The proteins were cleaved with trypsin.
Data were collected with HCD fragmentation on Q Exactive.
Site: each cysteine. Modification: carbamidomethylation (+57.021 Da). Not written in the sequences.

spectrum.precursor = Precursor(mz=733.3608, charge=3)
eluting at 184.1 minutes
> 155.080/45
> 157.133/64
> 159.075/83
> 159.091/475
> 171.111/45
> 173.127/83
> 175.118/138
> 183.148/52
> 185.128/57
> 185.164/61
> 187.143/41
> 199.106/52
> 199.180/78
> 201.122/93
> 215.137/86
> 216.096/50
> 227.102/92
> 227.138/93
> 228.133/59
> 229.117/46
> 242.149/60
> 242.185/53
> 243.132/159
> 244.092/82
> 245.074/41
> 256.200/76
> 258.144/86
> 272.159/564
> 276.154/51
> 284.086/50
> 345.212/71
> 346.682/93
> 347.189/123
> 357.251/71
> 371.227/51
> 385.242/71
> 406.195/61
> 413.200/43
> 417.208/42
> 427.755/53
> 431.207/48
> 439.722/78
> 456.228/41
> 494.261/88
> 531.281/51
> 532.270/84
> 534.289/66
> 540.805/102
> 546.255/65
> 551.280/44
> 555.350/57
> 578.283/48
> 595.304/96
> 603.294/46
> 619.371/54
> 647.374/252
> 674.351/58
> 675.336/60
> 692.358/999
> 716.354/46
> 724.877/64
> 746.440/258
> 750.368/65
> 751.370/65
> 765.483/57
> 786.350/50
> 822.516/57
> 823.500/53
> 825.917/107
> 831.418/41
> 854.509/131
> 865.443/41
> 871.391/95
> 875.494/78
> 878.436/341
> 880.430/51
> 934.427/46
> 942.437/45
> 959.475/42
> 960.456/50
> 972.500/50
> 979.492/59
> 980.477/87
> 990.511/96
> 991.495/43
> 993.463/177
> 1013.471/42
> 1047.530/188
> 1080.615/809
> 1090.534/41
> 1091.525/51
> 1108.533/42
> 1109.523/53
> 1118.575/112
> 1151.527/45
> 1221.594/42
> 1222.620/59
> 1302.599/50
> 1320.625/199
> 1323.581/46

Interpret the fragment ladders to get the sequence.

Precursor m/z = 733.3608, charge = 3+, neutral mass = 2197.061 Da.

The y series is read from the C-terminus and starts from water plus a proton (19.018):
y2 276.154: +257.136 = a mass that would fit A + W, or E + K, or R + T
y3 347.189: +71.035 = A
y4 494.261: +147.072 = F
y5 595.304: +101.043 = T
y6 692.358: +97.054 = P
y7 878.436: +186.078 = W
y8 993.463: +115.027 = D
y10 1151.527: +158.064 = a mass that would fit A + S, or G + T
y12 1323.581: +172.054 = a mass that would fit D + G
What is left from the last y ion to MH+: 874.49 = residues left unassigned

Stepping through the b ions from the N-terminus, beginning from a proton (1.007):
b2 242.185: +241.178 = a mass that would fit K + L/I
b3 371.227: +129.042 = E
b4 534.289: +163.062 = Y
b5 647.374: +113.085 = L/I
b6 746.440: +99.066 = V
b8 990.511: +244.071 = a mass that would fit D + E, or M(+15.99) + P
b9 1047.530: +57.019 = G
b10 1118.575: +71.045 = A
b12 1320.625: +202.050 = a mass that would fit D + S

Joining the ladders at b 746.440 and y 1323.581: 129.05 = E
Joining the ladders at b 990.511 and y 1323.581: 115.02 = D
Joining the ladders at b 1118.575 and y 993.463: 87.04 = S

So far the sequence reads [241.178]EYLVEDGASDWPTFA[257.136], with masses in place of the unread parts. Read L as L or I.

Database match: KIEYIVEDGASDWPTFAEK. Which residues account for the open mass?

241.178 = KI (calculated 241.179)
257.136 = EK (calculated 257.138)
Its calculated mass is 2197.058 Da, and the precursor gives 2197.061.

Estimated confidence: very strong
Peak assignments: 692.358 is y6, 159.091 is imm(W), 878.436 is y7, 746.440 is b6, 647.374 is b5, 1320.625 is b12, 1047.530 is b9, 993.463 is y8, 243.132 is int. IE, 347.189 is y3, 1118.575 is b10, 595.304 is y5, 990.511 is b8, 201.122 is int. VE-CO, 346.682 is y6 2+, 494.261 is y4, 215.137 is int. IE-CO, 258.144 is y2-H2O, 159.075 is int. AS, 244.092 is int. DGA, 439.722 is y7 2+, 534.289 is b4, 546.255 is int. PTFAE, 406.195 is int. IEY, 675.336 is y6-NH3, 674.351 is y6-H2O, 242.185 is b2, 199.106 is int. PT, 371.227 is b3, 276.154 is y2, 216.096 is int. GAS, 972.500 is b8-H2O, 578.283 is y5-NH3, 431.207 is y7-NH3 2+, 229.117 is int. VE, 1323.581 is y12, 1151.527 is y10, 171.111 is int. PT-CO, 551.280 is b10-NH3 2+, 417.208 is int. PTFA, 245.074 is int. ED